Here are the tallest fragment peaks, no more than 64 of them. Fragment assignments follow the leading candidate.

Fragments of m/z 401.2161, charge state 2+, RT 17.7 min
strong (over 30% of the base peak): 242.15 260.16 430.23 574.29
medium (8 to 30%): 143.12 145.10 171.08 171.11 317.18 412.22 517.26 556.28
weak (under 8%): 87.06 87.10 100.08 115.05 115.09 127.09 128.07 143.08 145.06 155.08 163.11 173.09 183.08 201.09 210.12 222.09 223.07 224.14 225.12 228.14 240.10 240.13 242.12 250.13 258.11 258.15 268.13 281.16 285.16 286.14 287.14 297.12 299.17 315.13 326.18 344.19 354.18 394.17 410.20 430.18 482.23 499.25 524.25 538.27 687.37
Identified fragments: y5 (574.29); b5 (556.28); b3 (299.17); a1 (87.06); y6 (687.37); b5-H2O (538.27); b2 (228.14); y6^2+ (344.19); b2-H2O (210.12); b4-H2O (410.20); b3-H2O (281.16)
Likeliest peptide: NLAEQAR, 80%

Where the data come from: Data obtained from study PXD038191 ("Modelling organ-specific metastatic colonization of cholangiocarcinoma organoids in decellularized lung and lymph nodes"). Species of origin: Homo sapiens. Protease: trypsin. The spectra come from Orbitrap Fusion Lumos, and fragmentation was by HCD.